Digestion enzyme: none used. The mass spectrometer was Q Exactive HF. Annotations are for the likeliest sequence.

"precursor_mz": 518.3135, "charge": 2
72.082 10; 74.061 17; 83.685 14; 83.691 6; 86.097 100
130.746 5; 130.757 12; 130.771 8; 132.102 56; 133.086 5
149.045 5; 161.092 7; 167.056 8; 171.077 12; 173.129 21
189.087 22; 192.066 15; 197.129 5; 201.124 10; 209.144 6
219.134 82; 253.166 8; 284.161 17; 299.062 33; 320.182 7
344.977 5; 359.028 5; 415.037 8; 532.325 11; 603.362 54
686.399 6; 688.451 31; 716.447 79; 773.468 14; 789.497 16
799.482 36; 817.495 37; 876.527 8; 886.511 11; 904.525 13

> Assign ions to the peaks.
y1 +L = 132.10, y2 +S = 219.13, y3 +T = 320.18, b4 = 532.33, b5 +A = 603.36, b6 +L = 716.45, b7 +T = 817.50, b8 +S = 904.53, y2-H2O = 201.12, b2-NH3 = 253.17, b7-H2O = 799.48, b8-H2O = 886.51, a6 = 688.45, a7 = 789.50, a8 = 876.53, internal TS-CO = 161.09, internal TS-H2O = 171.08, internal TS = 189.09, immonium V = 72.08, immonium T = 74.06, immonium L/I = 86.10

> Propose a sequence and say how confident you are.
IRYVALTSL
Probability correct: 0.95

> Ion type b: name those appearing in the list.
b4, b5, b6, b7 and b8.

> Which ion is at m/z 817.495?
The ion b7 accounts for m/z 817.495: the first 7 residues (IRYVALT), charge 1+.